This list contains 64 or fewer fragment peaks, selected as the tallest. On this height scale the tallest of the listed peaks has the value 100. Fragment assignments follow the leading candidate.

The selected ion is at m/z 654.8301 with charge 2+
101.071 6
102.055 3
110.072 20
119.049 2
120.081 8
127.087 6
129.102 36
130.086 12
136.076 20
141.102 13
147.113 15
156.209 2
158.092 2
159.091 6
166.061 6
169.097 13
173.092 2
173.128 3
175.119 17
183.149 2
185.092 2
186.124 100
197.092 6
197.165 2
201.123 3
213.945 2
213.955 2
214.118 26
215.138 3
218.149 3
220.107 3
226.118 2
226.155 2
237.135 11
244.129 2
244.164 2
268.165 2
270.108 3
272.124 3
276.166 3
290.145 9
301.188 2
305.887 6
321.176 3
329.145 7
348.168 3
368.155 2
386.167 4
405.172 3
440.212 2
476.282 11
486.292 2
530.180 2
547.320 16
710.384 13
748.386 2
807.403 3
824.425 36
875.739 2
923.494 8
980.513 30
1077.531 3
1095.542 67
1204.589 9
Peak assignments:
136.076  Imm-Y
158.092  y1-NH3
173.128  internal SI-CO
175.119  y1
186.124  a2
197.092  b2-NH3
201.123  internal SI
214.118  b2
215.138  internal IT
272.124  internal VDG
276.166  y2
329.145  b3
368.155  b4-H2O
386.167  b4
476.282  y4
547.320  y5
710.384  y6
807.403  y7-NH3
824.425  y7
923.494  y8
980.513  y9
1077.531  y10-H2O
1095.542  y10
Peptide matches:
  NVDGVNYASITR	99%
Modified residues: none; Chemical formula: C55H89N17O20; Calculated monoisotopic mass: 1307.6470 Da; Share of listed intensity explained: 62%; Bonds covered: 9 of 11; Protein: Cathepsin Z (CTSZ, Q9UBR2); Position in protein: 70-81; Order taken from the database: N1-V2, S9-I10

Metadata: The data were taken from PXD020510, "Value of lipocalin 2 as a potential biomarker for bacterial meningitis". The biological source of the sample is Homo sapiens. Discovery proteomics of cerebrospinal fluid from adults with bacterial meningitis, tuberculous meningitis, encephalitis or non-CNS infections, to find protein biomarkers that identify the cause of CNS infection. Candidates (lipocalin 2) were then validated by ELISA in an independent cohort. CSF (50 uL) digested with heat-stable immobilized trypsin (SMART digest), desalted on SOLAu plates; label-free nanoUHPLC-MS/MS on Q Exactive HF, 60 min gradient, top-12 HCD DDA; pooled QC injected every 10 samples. Enzymatic digestion was performed using trypsin. The measurements were made on Q Exactive HF.